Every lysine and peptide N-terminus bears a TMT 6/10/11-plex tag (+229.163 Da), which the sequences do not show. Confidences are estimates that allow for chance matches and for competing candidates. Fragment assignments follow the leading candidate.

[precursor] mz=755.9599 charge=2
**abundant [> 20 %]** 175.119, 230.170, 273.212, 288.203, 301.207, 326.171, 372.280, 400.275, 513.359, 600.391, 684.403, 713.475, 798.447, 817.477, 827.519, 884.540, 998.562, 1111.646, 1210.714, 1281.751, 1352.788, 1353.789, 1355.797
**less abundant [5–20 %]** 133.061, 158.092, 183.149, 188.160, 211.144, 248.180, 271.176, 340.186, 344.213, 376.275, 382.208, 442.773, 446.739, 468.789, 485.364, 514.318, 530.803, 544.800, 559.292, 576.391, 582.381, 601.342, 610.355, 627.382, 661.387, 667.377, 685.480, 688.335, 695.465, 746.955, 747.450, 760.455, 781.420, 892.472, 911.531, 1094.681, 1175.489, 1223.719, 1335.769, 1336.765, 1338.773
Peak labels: [(175.119, "y1+ +R"), (288.203, "y2+ +L"), (627.382, "y5+ +PLE"), (684.403, "y6+ +G"), (798.447, "y7+ +N"), (911.531, "y8+ +L"), (998.562, "y9+ +S"), (1111.646, "y10+ +L"), (1210.714, "y11+ +V"), (301.207, "b1+ +A"), (400.275, "b2+ +V"), (513.359, "b3+ +L"), (600.391, "b4+ +S"), (713.475, "b5+ +L"), (827.519, "b6+ +N"), (884.540, "b7+ +G"), (1094.681, "b9+ +PL"), (1223.719, "b10+ +E"), (158.092, "y1-NH3+"), (271.176, "y2-NH3+"), (610.355, "y5-NH3+"), (667.377, "y6-NH3+"), (781.420, "y7-NH3+"), (582.381, "b4-H2O+"), (695.465, "b5-H2O+"), (273.212, "a1+"), (372.280, "a2+"), (485.364, "a3+"), (685.480, "a5+"), (746.955, "precursor-H2O++"), (747.450, "precursor-NH3++"), (183.149, "int. PL-CO"), (211.144, "int. PL"), (340.186, "int. PLE"), (382.208, "int. LNGP"), (230.170, "tag ion")]
ID: AVLSLNGPLELR (near certain)
Bond coverage: 10 of 11; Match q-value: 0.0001; Neutral mass: 1509.905 Da

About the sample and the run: Species: Drosophila melanogaster. The sample: run type: fraction series; strain: w1118; material: thorax (skeletal muscle), male; mixed conditions: age 1 week and 8 weeks; fraction: 6. Peptides were produced with trypsin as the protease. Fragment spectra were generated by HCD and measured on Orbitrap Fusion.